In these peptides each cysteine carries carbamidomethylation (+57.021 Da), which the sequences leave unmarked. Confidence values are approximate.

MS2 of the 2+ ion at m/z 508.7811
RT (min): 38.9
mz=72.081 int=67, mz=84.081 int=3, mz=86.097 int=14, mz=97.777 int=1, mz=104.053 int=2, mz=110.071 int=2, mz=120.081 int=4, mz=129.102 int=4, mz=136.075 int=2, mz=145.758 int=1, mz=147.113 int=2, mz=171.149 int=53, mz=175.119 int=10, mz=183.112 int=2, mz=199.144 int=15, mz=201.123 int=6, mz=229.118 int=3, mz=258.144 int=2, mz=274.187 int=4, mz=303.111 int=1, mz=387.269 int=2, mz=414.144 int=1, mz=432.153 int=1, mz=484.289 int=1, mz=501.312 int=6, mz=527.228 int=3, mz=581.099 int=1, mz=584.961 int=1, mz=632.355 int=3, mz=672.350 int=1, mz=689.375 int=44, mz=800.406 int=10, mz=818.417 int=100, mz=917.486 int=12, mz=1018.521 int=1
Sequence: VVEGMNIVR - firm
Elemental formula: C43H77N13O13S
Calculated mass: 1015.5485 Da
Precursor mass error: -0.8 ppm
Backbone bonds with an ion: 8 of 8
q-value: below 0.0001
Residues the ladder does not order: none
Fragment assignments:
* 72.081 = immonium V
* 86.097 = immonium L/I
* 104.053 = immonium M
* 171.149 = a2
* 175.119 = y1
* 199.144 = b2
* 201.123 = int. VE-CO
* 229.118 = int. VE
* 274.187 = y2
* 303.111 = int. GMN
* 387.269 = y3
* 432.153 = int. EGMN
* 484.289 = y4-NH3
* 501.312 = y4
* 632.355 = y5
* 672.350 = y6-NH3
* 689.375 = y6
* 800.406 = y7-H2O
* 818.417 = y7
* 917.486 = y8

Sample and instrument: Sample species: Schistosoma mansoni. Sample details: material: esophageal fragment of adult worm; time: adult, 45 days after mouse infection. Protease: trypsin. Instrument used: Q Exactive HF.